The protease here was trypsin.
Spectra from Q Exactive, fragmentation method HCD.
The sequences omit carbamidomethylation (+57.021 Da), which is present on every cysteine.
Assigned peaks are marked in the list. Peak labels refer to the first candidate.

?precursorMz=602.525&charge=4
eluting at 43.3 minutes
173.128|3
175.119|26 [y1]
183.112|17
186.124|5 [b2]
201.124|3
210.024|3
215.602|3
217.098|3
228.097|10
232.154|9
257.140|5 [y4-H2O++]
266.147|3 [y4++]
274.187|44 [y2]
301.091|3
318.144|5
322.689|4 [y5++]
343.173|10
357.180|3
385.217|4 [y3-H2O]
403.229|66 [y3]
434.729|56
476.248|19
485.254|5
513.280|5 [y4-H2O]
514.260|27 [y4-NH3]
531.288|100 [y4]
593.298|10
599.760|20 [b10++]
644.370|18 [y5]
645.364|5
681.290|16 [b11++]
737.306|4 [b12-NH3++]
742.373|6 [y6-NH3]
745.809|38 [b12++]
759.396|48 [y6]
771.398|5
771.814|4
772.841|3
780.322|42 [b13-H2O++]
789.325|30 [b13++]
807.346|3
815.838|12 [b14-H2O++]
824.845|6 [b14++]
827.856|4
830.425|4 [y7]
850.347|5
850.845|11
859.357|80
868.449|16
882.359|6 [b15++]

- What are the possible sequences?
  GKEEM(+15.99)LNQHDYESAS(+27.99)LQEVR
Confidence: 85%

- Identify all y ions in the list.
  y1, y2, y3, y4, y5, y6 and y7.

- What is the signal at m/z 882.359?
  mz=882.359; ion=b15++; description=the first 15 residues (GKEEMLNQHDYESAS), charge 2+

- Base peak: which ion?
  m/z 531.288 is due to y4, that is, the last 4 residues (QEVR), charge 1+.